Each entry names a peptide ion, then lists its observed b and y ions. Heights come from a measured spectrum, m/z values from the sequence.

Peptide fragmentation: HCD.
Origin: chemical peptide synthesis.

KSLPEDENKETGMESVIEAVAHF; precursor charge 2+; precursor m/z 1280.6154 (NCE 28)
* [303.145,90] y2
* [329.218,11] b3
* [374.182,59] y3
* [473.251,18] y4
* [544.288,23] y5
* [555.314,10] b5
* [670.341,33] b6
* [673.330,20] y6
* [786.414,14] y7
* [799.383,9] b7
* [913.426,9] b8
* [972.515,7] y9
* [1008.975,12] b18²⁺
* [1041.521,11] b9
* [1044.494,20] b19²⁺
* [1094.028,30] b20²⁺
* [1116.510,100] y20²⁺
* [1129.547,41] b21²⁺
* [1170.564,10] b10
* [1173.052,24] y21²⁺
* [1198.076,77] b22²⁺
* [1216.568,28] y22²⁺
* [1271.611,60] b11
* [1289.620,10] y12
* [1390.667,9] y13

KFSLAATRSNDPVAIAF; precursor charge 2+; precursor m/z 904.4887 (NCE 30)
* [166.086,8] y1
* [237.123,14] y2
* [276.171,7] b2
* [350.207,2] y3
* [363.203,2] b3
* [421.245,2] y4
* [476.287,3] b4
* [547.324,6] b5
* [596.309,27] b11²⁺
* [617.366,6] y6
* [618.361,6] b6
* [644.836,8] b12²⁺
* [694.370,35] b13²⁺
* [719.409,2] b7
* [729.889,100] b14²⁺
* [786.431,47] b15²⁺
* [821.949,22] b16²⁺
* [875.510,3] b8
* [1076.585,3] b10
* [1190.616,2] y11
* [1191.612,30] b11
* [1261.654,4] y12
* [1332.691,3] y13
* [1387.733,4] b13
* [1445.775,2] y14
* [1458.770,8] b14
* [1532.807,5] y15

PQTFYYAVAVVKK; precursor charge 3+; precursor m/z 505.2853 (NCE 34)
* [147.113,13] y1
* [226.119,34] b2
* [237.176,3] y4²⁺
* [272.694,11] y5²⁺
* [275.208,47] y2
* [322.229,15] y6²⁺
* [327.166,33] b3
* [357.747,6] y7²⁺
* [374.276,39] y3
* [439.279,3] y8²⁺
* [473.345,38] y4
* [474.235,33] b4
* [520.811,2] y9²⁺
* [544.382,100] y5
* [637.298,57] b5
* [643.450,47] y6
* [714.487,37] y7
* [800.361,24] b6
* [871.398,16] b7
* [877.551,9] y8
* [970.467,1] b8
* [1040.614,3] y9

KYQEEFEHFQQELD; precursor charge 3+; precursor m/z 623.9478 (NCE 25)
* [134.045,27] y1
* [247.129,16] y2
* [339.658,1] b5²⁺
* [546.243,2] b8²⁺
* [549.267,2] b4
* [619.777,3] b9²⁺
* [678.309,2] b5
* [683.807,18] b10²⁺
* [747.836,32] b11²⁺
* [789.839,1] y12²⁺
* [812.357,100] b12²⁺
* [868.899,23] b13²⁺

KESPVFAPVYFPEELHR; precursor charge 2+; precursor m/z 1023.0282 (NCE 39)
* [175.119,100] y1
* [258.145,24] b2
* [312.178,17] y2
* [345.177,22] b3
* [425.262,35] y3
* [554.305,34] y4
* [780.400,54] y6
* [927.468,23] y7
* [1090.532,19] y8
* [1189.600,6] y9
* [1286.653,80] y10
* [1357.690,20] y11
* [1504.758,6] y12

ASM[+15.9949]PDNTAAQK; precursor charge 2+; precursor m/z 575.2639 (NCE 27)
* [147.113,3] y1
* [159.076,2] b2
* [275.171,2] y2
* [306.112,9] b3
* [346.208,2] y3
* [417.246,2] y4
* [422.712,5] y8²⁺
* [496.229,24] y9²⁺
* [518.293,2] y5
* [539.745,2] y10²⁺
* [632.336,2] y6
* [747.363,2] y7
* [844.416,100] y8
* [991.451,1] y9

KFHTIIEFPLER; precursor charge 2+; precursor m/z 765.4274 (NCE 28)
* [175.119,13] y1
* [276.171,7] b2
* [413.230,33] b3
* [514.298,20] y4
* [627.361,27] b5
* [627.846,100] y10²⁺
* [661.367,27] y5
* [701.380,27] y11²⁺
* [740.445,13] b6
* [790.409,33] y6
* [869.488,7] b7
* [903.493,60] y7
* [1016.578,47] y8
* [1117.625,53] y9
* [1254.684,7] y10